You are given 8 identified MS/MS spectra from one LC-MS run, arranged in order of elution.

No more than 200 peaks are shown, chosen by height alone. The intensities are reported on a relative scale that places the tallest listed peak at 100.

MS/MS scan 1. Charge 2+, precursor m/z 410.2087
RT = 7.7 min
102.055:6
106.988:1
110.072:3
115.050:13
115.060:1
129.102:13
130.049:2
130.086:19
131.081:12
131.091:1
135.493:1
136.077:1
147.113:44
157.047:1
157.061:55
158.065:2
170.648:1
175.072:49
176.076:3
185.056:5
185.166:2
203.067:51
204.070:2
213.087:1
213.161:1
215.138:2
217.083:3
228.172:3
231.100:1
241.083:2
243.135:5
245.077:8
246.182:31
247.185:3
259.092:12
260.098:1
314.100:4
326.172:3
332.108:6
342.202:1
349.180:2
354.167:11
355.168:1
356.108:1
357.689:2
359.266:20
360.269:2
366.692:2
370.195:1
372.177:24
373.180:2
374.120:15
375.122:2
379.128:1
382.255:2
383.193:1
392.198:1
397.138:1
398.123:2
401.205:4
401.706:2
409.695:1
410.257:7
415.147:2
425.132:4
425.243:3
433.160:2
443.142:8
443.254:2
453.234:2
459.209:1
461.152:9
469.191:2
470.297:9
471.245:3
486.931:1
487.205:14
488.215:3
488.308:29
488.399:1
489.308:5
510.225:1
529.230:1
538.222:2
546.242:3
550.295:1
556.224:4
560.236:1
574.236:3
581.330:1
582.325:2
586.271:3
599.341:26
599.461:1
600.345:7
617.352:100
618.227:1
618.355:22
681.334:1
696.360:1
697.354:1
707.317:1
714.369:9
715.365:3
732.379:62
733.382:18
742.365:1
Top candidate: SDEELVK, very high
Modified residues: none; Mass error: +0.8 ppm; Backbone bonds with an ion: 6 of 6
Matched peaks:
* 102.055 = Imm-E
* 129.102 = y1-H2O
* 130.086 = y1-NH3
* 131.091 = y1-NH3 M+1
* 147.113 = y1
* 175.072 = a2
* 176.076 = a2 M+1
* 185.056 = b2-H2O
* 185.166 = LV-CO internal
* 203.067 = b2
* 204.070 = b2 M+1
* 213.161 = LV internal
* 215.138 = EL-CO internal
* 217.083 = DE-CO internal
* 228.172 = y2-H2O
* 241.083 = EE-H2O internal
* 243.135 = EL internal
* 245.077 = DE internal
* 246.182 = y2
* 247.185 = y2 M+1
* 259.092 = EE internal
* 260.098 = EE internal M+1
* 314.100 = b3-H2O
* 332.108 = b3
* 342.202 = ELV internal
* 354.167 = EEL-H2O internal
* 355.168 = EEL-H2O internal M+1
* 356.108 = DEE-H2O internal
* 357.689 = y6-H2O++
* 359.266 = y3
* 360.269 = y3 M+1
* 366.692 = y6++
* 372.177 = EEL internal
* 373.180 = EEL internal M+1
* 374.120 = DEE internal
* 375.122 = DEE internal M+1
* 401.205 = precursor-H2O++
* 401.706 = precursor-H2O++ M+1
* 433.160 = a4
* 443.142 = b4-H2O
* 461.152 = b4
* 470.297 = y4-H2O
* 471.245 = EELV internal
* 487.205 = DEEL internal
* 488.308 = y4
* 489.308 = y4 M+1
* 546.242 = a5
* 556.224 = b5-H2O
* 574.236 = b5
* 599.341 = y5-H2O
* 600.345 = y5-H2O M+1
* 617.352 = y5
* 618.355 = y5 M+1
* 714.369 = y6-H2O
* 732.379 = y6
* 733.382 = y6 M+1

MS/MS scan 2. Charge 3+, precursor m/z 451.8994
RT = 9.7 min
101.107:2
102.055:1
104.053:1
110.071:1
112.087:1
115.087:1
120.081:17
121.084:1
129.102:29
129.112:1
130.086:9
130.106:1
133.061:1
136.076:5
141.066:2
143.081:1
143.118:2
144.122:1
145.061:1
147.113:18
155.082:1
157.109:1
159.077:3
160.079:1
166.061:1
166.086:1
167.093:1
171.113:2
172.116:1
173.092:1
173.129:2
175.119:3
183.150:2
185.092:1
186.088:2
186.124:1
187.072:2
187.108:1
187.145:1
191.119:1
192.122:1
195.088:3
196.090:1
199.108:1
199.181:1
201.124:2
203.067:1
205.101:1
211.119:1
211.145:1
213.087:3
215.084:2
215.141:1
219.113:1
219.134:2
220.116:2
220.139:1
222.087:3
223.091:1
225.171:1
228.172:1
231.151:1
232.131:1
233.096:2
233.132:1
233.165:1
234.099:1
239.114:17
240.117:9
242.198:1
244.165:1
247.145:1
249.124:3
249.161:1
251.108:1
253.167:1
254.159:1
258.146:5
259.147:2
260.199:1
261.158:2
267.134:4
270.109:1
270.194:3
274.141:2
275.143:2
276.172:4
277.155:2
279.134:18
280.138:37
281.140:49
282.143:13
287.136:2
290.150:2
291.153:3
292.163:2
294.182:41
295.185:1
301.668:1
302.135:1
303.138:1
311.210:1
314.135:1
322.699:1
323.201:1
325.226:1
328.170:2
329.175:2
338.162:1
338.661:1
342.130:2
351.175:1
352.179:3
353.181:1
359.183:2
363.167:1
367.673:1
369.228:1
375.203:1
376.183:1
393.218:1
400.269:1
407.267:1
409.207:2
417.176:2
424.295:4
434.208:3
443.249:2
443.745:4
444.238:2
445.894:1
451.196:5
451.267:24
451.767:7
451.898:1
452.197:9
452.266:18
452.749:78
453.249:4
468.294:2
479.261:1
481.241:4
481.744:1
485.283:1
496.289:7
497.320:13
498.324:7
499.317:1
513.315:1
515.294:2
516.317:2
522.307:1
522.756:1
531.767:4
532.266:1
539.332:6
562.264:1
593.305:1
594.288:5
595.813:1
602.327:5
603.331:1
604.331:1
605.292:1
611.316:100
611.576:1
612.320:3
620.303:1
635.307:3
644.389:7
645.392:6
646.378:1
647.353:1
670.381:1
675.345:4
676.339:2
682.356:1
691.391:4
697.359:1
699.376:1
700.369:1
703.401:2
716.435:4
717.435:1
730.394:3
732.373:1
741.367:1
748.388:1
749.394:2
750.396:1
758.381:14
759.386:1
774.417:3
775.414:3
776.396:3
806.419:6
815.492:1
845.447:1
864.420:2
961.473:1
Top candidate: YKTPDFSDRPK, high
Modified residues: none; Mass error: +2.9 ppm; Backbone bonds with an ion: 10 of 10; From protein: Leucine--tRNA ligase (leuS, A0A1M6FH36)
Matched peaks:
* 101.107 = Imm-K
* 112.087 = Imm-R-NH3
* 120.081 = Imm-F
* 121.084 = Imm-F M+1
* 129.102 = y1-H2O
* 130.086 = y1-NH3
* 130.106 = y1-H2O M+1
* 136.076 = Imm-Y
* 147.113 = y1
* 192.122 = y3-NH3++
* 244.165 = y2
* 292.163 = b2
* 301.668 = y5++
* 375.203 = y6++
* 376.183 = b3-NH3
* 393.218 = b3
* 400.269 = y3
* 445.894 = precursor-H2O+++
* 451.898 = precursor+++
* 481.241 = y8++
* 481.744 = y8++ M+1
* 515.294 = y4
* 522.756 = y9-H2O++
* 531.767 = y9++
* 532.266 = y9++ M+1
* 595.813 = y10++
* 602.327 = y5
* 603.331 = y5 M+1
* 605.292 = b5
* 732.373 = y6-NH3
* 749.394 = y6
* 750.396 = y6 M+1
* 864.420 = y7
* 961.473 = y8

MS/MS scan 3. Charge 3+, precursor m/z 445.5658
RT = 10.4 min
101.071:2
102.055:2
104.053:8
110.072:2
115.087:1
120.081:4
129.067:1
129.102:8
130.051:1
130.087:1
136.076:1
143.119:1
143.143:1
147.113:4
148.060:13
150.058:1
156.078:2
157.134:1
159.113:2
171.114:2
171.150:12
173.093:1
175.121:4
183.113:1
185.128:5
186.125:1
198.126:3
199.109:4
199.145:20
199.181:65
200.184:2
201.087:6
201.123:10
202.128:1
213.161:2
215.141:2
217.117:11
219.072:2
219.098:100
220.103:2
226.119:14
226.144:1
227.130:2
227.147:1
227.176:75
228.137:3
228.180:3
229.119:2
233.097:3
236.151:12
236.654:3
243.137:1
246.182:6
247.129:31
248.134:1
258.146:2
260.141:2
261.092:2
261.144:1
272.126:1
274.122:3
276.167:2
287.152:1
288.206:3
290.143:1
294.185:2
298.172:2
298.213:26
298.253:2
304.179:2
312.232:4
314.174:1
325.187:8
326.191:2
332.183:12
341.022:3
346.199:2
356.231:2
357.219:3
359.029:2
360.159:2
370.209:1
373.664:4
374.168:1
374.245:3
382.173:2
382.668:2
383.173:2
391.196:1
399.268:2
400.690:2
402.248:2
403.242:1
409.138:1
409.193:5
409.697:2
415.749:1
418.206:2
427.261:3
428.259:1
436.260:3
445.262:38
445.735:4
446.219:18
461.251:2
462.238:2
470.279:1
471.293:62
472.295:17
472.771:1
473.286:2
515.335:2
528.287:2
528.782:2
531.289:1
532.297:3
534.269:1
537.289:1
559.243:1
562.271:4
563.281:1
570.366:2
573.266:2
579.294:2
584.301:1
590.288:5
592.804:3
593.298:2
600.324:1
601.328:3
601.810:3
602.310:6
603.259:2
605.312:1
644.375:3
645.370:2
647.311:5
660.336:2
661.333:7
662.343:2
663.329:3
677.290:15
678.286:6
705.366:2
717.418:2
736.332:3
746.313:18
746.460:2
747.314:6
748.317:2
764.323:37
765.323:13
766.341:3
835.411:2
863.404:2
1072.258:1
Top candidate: FREEDSVPQVK picked at isotope +1, very high
Modified residues: none; Backbone bonds with an ion: 9 of 10; From protein: Cell division protein SepF (sepF, A0A1M6CFT1)
Matched peaks:
* 101.071 = Imm-Q
* 102.055 = Imm-E
* 120.081 = Imm-F
* 129.102 = y1-H2O
* 130.087 = y1-NH3
* 147.113 = y1
* 217.117 = b3++
* 236.151 = y4++
* 236.654 = y4++ M+1
* 246.182 = y2
* 287.152 = b2-NH3
* 304.179 = b2
* 356.231 = y3-H2O
* 357.219 = y3-NH3
* 373.664 = b6-H2O++
* 374.168 = b6-H2O++ M+1
* 374.245 = y3
* 382.668 = b6++
* 383.173 = b6++ M+1
* 471.293 = y4
* 472.295 = y4 M+1
* 534.269 = a4
* 562.271 = b4
* 570.366 = y5
* 677.290 = b5
* 736.332 = a6
* 746.313 = b6-H2O
* 747.314 = b6-H2O M+1
* 748.317 = b6-H2O M+2
* 764.323 = b6
* 765.323 = b6 M+1
* 863.404 = b7

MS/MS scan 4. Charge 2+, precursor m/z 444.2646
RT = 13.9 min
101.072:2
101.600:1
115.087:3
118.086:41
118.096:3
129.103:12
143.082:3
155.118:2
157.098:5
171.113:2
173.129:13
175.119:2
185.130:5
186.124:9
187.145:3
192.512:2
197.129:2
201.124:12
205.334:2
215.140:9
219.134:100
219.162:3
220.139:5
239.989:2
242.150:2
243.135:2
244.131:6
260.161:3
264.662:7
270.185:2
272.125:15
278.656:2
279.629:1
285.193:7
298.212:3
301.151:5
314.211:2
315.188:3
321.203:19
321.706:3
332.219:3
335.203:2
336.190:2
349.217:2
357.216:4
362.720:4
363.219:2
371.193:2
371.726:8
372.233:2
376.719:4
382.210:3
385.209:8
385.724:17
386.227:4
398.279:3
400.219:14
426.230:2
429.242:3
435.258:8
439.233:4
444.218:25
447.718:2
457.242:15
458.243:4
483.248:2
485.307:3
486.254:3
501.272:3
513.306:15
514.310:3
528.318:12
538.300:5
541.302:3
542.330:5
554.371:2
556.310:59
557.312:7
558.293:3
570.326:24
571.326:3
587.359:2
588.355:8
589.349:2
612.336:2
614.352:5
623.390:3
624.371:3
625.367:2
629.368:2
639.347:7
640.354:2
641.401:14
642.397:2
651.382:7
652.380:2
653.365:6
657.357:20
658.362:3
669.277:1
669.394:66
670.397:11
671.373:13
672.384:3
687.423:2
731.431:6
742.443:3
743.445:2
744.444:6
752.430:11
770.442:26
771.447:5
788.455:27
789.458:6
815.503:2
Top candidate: VGKDGVITV, very high
Modified residues: none; Mass error: +2.5 ppm; Backbone bonds with an ion: 8 of 8
Matched peaks:
* 118.086 = y1
* 129.103 = a2
* 157.098 = b2
* 186.124 = GK internal
* 187.145 = IT-CO internal
* 197.129 = IT-H2O internal
* 201.124 = y2-H2O
* 215.140 = IT internal
* 219.134 = y2
* 220.139 = y2 M+1
* 244.131 = KD internal
* 272.125 = DGV internal
* 278.656 = b6++
* 285.193 = b3
* 301.151 = GKD internal
* 314.211 = y3-H2O
* 332.219 = y3
* 335.203 = b7++
* 357.216 = y7-H2O++
* 376.719 = b8-H2O++
* 382.210 = b4-H2O
* 385.209 = DGVI internal
* 385.724 = b8++
* 386.227 = b8++ M+1
* 400.219 = b4
* 435.258 = precursor-H2O++
* 439.233 = b5-H2O
* 457.242 = b5
* 458.243 = b5 M+1
* 528.318 = a6
* 538.300 = b6-H2O
* 556.310 = b6
* 557.312 = b6 M+1
* 641.401 = a7
* 651.382 = b7-H2O
* 652.380 = b7-H2O M+1
* 669.394 = b7
* 670.397 = b7 M+1
* 731.431 = y7
* 742.443 = a8
* 743.445 = a8 M+1
* 752.430 = b8-H2O
* 770.442 = b8
* 771.447 = b8 M+1
* 788.455 = y8
* 789.458 = y8 M+1

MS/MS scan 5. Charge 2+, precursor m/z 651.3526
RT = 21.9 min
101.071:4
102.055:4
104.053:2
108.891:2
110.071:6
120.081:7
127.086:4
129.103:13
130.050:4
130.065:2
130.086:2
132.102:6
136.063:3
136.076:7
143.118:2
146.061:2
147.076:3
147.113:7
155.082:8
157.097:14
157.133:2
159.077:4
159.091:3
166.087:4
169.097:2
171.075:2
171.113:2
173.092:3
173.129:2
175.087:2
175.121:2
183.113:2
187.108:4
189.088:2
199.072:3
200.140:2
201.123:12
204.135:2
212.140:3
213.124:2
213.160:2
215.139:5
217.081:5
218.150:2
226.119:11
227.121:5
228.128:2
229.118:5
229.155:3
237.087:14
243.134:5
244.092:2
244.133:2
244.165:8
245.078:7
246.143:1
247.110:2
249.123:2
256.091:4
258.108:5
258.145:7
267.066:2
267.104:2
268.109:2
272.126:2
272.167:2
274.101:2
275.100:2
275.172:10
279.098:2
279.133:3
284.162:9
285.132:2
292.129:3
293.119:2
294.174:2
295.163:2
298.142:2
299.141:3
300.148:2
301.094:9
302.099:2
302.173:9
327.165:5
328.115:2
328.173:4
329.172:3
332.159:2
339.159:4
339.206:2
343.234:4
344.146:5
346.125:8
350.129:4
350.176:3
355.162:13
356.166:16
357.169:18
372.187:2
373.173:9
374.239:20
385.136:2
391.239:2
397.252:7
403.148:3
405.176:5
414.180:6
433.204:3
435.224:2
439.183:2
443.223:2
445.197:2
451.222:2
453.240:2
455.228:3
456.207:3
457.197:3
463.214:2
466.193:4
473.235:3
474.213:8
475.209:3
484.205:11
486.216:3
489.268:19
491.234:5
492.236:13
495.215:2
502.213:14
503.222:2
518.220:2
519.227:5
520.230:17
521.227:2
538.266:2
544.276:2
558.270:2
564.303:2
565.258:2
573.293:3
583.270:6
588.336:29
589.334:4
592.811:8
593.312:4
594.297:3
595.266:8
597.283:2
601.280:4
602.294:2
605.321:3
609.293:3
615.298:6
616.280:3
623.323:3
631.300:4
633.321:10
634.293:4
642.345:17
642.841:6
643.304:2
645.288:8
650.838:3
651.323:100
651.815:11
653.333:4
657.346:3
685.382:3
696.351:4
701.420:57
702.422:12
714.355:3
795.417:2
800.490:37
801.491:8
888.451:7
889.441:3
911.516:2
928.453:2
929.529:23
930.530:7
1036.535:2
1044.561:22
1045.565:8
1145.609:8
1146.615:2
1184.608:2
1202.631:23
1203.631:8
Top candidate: VGTDEVLVDVGAK, very high
Modified residues: none; Mass error: +2.5 ppm; Backbone bonds with an ion: 12 of 12; From protein: 4-hydroxy-3-methylbut-2-enyl diphosphate reductase (ispH, A0A1M6HHQ0)
Matched peaks:
* 102.055 = Imm-E
* 129.103 = a2
* 130.086 = y1-NH3
* 147.113 = y1
* 157.097 = b2
* 159.077 = GT internal
* 189.088 = TD-CO internal
* 199.072 = TD-H2O internal
* 200.140 = y2-H2O
* 201.123 = y2-NH3
* 213.160 = VL internal
* 217.081 = TD internal
* 218.150 = y2
* 229.118 = EV internal
* 245.078 = DE internal
* 258.145 = b3
* 272.126 = DVG internal
* 275.172 = y3
* 328.115 = TDE-H2O internal
* 344.146 = DEV internal
* 346.125 = TDE internal
* 355.162 = b4-H2O
* 373.173 = b4
* 374.239 = y4
* 403.148 = GTDE internal
* 484.205 = b5-H2O
* 489.268 = y5
* 502.213 = b5
* 564.303 = y11-H2O++
* 573.293 = a6
* 583.270 = b6-H2O
* 588.336 = y6
* 589.334 = y6 M+1
* 592.811 = y12-H2O++
* 593.312 = y12-H2O++ M+1
* 601.280 = b6
* 642.345 = precursor-H2O++
* 642.841 = precursor-H2O++ M+1
* 696.351 = b7-H2O
* 701.420 = y7
* 702.422 = y7 M+1
* 795.417 = b8-H2O
* 800.490 = y8
* 801.491 = y8 M+1
* 911.516 = y9-H2O
* 928.453 = b9
* 929.529 = y9
* 930.530 = y9 M+1
* 1044.561 = y10
* 1045.565 = y10 M+1
* 1145.609 = y11
* 1146.615 = y11 M+1
* 1184.608 = y12-H2O
* 1202.631 = y12
* 1203.631 = y12 M+1

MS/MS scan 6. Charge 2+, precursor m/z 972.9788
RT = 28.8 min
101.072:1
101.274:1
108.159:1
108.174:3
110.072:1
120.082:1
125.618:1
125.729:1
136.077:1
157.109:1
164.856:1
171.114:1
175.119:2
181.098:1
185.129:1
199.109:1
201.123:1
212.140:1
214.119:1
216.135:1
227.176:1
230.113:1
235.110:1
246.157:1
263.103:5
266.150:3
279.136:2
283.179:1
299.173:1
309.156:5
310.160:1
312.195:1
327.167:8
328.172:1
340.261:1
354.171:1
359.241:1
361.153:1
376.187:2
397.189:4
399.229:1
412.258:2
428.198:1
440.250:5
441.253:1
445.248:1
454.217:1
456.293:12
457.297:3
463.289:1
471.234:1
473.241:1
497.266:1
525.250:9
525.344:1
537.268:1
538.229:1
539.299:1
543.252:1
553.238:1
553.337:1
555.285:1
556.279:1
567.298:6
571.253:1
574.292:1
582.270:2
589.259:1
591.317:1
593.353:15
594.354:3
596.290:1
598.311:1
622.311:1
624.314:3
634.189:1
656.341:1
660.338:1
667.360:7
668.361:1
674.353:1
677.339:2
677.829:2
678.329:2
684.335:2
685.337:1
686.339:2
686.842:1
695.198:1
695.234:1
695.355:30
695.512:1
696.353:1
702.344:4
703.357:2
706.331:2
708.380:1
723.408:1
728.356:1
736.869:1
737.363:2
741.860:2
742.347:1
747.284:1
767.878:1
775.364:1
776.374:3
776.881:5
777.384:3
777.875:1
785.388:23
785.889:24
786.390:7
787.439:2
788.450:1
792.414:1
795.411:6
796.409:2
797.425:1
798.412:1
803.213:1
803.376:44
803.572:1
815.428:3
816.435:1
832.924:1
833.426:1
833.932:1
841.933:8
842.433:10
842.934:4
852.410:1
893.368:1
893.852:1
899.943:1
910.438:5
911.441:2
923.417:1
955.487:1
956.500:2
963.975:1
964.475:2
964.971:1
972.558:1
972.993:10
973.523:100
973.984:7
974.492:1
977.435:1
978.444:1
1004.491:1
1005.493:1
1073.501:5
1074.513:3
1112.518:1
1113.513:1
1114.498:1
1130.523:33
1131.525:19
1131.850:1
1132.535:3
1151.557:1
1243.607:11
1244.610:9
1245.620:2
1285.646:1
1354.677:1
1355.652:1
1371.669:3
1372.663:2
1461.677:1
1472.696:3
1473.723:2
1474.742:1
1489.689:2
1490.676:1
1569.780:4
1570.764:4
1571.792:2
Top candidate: FDLPTQIGYDSDHPLAR, very high
Modified residues: none; Mass error: +2.7 ppm; Backbone bonds with an ion: 15 of 16
Matched peaks:
* 101.072 = Imm-Q
* 110.072 = Imm-H
* 120.082 = Imm-F
* 136.077 = Imm-Y
* 157.109 = y1-H2O
* 171.114 = IG internal
* 175.119 = y1
* 181.098 = PT-H2O internal
* 185.129 = LA internal
* 199.109 = PT internal
* 230.113 = TQ internal
* 235.110 = a2
* 246.157 = y2
* 263.103 = b2
* 299.173 = QIG internal
* 309.156 = PTQ-H2O internal
* 310.160 = PTQ-H2O internal M+1
* 312.195 = LPT internal
* 327.167 = PTQ internal
* 328.172 = PTQ internal M+1
* 359.241 = y3
* 376.187 = b3
* 440.250 = LPTQ internal
* 441.253 = LPTQ internal M+1
* 445.248 = a4
* 456.293 = y4
* 457.297 = y4 M+1
* 473.241 = b4
* 556.279 = b5-H2O
* 574.292 = b5
* 593.353 = y5
* 594.354 = y5 M+1
* 622.311 = y11++
* 660.338 = PTQIGY internal
* 674.353 = a6
* 677.339 = y12-H2O++
* 677.829 = y12-NH3++
* 678.329 = y12-NH3++ M+1
* 684.335 = b6-H2O
* 685.337 = b6-H2O M+1
* 686.339 = y12++
* 686.842 = y12++ M+1
* 702.344 = b6
* 708.380 = y6
* 728.356 = y13-NH3++
* 736.869 = y13++
* 776.374 = y14-H2O++
* 776.881 = y14-NH3++
* 777.384 = y14-NH3++ M+1
* 785.388 = y14++
* 785.889 = y14++ M+1
* 786.390 = y14++ M+2
* 787.439 = a7
* 795.411 = y7
* 796.409 = y7 M+1
* 797.425 = b7-H2O
* 798.412 = b7-NH3
* 815.428 = b7
* 816.435 = b7 M+1
* 832.924 = y15-H2O++
* 833.426 = y15-NH3++
* 833.932 = y15-NH3++ M+1
* 841.933 = y15++
* 842.433 = y15++ M+1
* 842.934 = y15++ M+2
* 910.438 = y8
* 911.441 = y8 M+1
* 963.975 = precursor-H2O++
* 964.475 = precursor-NH3++
* 964.971 = precursor-NH3++ M+1
* 1073.501 = y9
* 1074.513 = y9 M+1
* 1112.518 = y10-H2O
* 1113.513 = y10-H2O M+1
* 1130.523 = y10
* 1131.525 = y10 M+1
* 1132.535 = y10 M+2
* 1243.607 = y11
* 1244.610 = y11 M+1
* 1245.620 = y11 M+2
* 1371.669 = y12
* 1372.663 = y12 M+1
* 1569.780 = y14

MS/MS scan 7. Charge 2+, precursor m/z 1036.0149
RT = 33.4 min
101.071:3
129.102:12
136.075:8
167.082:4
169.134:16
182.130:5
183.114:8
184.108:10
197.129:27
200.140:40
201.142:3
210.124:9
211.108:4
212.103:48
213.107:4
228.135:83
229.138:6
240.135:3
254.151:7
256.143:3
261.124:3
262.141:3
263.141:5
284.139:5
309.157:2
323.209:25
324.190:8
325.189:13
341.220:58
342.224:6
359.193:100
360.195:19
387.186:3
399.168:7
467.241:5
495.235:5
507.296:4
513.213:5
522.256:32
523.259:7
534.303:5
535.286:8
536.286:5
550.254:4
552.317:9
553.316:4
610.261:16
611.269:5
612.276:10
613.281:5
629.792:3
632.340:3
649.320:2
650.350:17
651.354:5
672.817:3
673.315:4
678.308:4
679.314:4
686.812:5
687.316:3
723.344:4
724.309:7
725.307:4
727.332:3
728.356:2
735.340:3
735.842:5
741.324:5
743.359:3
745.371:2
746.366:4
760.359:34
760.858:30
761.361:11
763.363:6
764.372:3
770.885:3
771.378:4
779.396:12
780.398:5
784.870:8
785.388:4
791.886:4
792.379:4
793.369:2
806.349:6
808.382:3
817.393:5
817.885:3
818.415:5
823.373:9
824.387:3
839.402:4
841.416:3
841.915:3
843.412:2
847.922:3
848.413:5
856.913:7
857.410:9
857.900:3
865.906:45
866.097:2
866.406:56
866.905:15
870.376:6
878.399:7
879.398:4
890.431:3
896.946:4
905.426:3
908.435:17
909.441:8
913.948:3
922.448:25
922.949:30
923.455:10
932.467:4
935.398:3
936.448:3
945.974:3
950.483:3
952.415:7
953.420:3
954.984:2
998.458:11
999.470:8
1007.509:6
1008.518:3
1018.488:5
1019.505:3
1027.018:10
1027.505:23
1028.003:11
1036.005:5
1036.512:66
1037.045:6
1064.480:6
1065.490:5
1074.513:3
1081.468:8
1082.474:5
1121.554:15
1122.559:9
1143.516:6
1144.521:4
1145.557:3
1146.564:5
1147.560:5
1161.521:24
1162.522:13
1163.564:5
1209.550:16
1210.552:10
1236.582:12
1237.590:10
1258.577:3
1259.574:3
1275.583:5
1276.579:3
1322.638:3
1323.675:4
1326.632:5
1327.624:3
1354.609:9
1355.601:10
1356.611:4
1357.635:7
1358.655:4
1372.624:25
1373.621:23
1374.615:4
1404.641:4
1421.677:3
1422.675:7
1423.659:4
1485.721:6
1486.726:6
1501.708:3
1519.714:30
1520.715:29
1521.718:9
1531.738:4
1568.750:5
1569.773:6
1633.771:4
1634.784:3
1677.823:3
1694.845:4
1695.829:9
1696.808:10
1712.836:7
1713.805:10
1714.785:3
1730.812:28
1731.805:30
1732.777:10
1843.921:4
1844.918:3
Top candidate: QVLPNPWDNVEEKYPVGS, very high
Modified residues: none; Mass error: +4.5 ppm; Backbone bonds with an ion: 15 of 17
Matched peaks:
* 101.071 = a1
* 136.075 = Imm-Y
* 169.134 = PV-CO internal
* 184.108 = PN-CO internal
* 197.129 = PV internal
* 200.140 = a2
* 201.142 = a2 M+1
* 210.124 = b2-H2O
* 211.108 = b2-NH3
* 212.103 = PN internal
* 213.107 = PN internal M+1
* 228.135 = b2
* 229.138 = b2 M+1
* 254.151 = PVG internal
* 261.124 = YP internal
* 262.141 = y3
* 284.139 = PW internal
* 309.157 = PNP internal
* 323.209 = b3-H2O
* 324.190 = b3-NH3
* 325.189 = LPN internal
* 341.220 = b3
* 342.224 = b3 M+1
* 359.193 = y4
* 360.195 = YPV internal
* 387.186 = EEK internal
* 399.168 = PWD internal
* 495.235 = PNPW internal
* 513.213 = NPWD internal
* 522.256 = y5
* 523.259 = y5 M+1
* 534.303 = b5-H2O
* 535.286 = b5-NH3
* 536.286 = b5-NH3 M+1
* 550.254 = EEKY internal
* 552.317 = b5
* 553.316 = b5 M+1
* 610.261 = PNPWD internal
* 611.269 = PNPWD internal M+1
* 612.276 = PWDNV internal
* 613.281 = PWDNV internal M+1
* 632.340 = b6-NH3
* 650.350 = y6
* 651.354 = y6 M+1
* 724.309 = PNPWDN internal
* 725.307 = PNPWDN internal M+1
* 741.324 = PWDNVE internal
* 760.359 = y13++
* 760.858 = y13++ M+1
* 761.361 = y13++ M+2
* 779.396 = y7
* 780.398 = y7 M+1
* 808.382 = y14-H2O++
* 817.393 = y14++
* 818.415 = b7-NH3
* 847.922 = b14-H2O++
* 848.413 = b14-NH3++
* 856.913 = b14++
* 857.410 = y15-NH3++
* 865.906 = y15++
* 866.406 = y15++ M+1
* 866.905 = y15++ M+2
* 890.431 = y8-H2O
* 896.946 = b15-NH3++
* 908.435 = y8
* 909.441 = y8 M+1
* 913.948 = y16-NH3++
* 922.448 = y16++
* 922.949 = y16++ M+1
* 923.455 = y16++ M+2
* 932.467 = b8-H2O
* 945.974 = b16-H2O++
* 950.483 = b8
* 954.984 = b16++
* 1007.509 = y9
* 1008.518 = y9 M+1
* 1027.018 = precursor-H2O++
* 1027.505 = precursor-NH3++
* 1028.003 = precursor-NH3++ M+1
* 1121.554 = y10
* 1122.559 = y10 M+1
* 1146.564 = b10-NH3
* 1147.560 = b10-NH3 M+1
* 1236.582 = y11
* 1237.590 = y11 M+1
* 1404.641 = b12-NH3
* 1421.677 = b12
* 1422.675 = y12
* 1501.708 = y13-H2O
* 1519.714 = y13
* 1520.715 = y13 M+1
* 1521.718 = y13 M+2
* 1531.738 = b13-H2O
* 1633.771 = y14
* 1634.784 = y14 M+1
* 1694.845 = b14-H2O
* 1695.829 = b14-NH3
* 1712.836 = b14
* 1713.805 = y15-NH3
* 1730.812 = y15
* 1731.805 = y15 M+1
* 1843.921 = y16
* 1844.918 = y16 M+1

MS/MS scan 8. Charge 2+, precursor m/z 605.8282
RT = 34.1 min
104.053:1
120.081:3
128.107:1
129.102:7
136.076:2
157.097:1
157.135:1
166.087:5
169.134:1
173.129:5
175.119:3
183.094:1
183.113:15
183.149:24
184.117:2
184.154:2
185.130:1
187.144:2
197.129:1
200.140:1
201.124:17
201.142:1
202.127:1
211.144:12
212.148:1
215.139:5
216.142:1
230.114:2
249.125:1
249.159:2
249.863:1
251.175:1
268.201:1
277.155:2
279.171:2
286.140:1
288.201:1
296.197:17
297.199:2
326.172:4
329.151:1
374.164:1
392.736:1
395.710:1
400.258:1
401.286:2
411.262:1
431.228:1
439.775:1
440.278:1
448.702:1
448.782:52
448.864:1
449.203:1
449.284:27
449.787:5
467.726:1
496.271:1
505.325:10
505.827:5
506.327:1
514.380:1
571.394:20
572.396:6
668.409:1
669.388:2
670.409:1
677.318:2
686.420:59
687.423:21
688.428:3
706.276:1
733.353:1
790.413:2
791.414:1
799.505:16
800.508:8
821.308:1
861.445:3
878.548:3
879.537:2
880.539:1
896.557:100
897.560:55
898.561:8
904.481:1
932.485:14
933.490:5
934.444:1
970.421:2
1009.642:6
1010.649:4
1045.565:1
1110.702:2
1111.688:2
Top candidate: KAGYEQIAAIF, high
Modified residues: none; Mass error: +2.0 ppm; Backbone bonds with an ion: 6 of 10
Matched peaks:
* 120.081 = Imm-F
* 136.076 = Imm-Y
* 166.087 = y1
* 183.113 = b2-NH3
* 184.117 = b2-NH3 M+1
* 200.140 = b2
* 201.142 = b2 M+1
* 279.171 = y2
* 395.710 = b7++
* 431.228 = b8++
* 677.318 = b6
* 790.413 = b7
* 791.414 = b7 M+1
* 861.445 = b8
* 932.485 = b9
* 933.490 = b9 M+1
* 1045.565 = b10

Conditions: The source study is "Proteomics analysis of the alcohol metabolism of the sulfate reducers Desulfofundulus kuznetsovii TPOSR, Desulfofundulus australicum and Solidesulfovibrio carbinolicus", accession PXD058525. Sample conditions: organism: Desulfofundulus kuznetsovii; strain: TPOSR; material: cells; genotype: wild type; treatment: electron donor: lactate (control); dose: 20 mM; time: mid-exponential phase; setting: 55 °C. Digestion: trypsin. Acquisition: HCD on Orbitrap Exploris 480.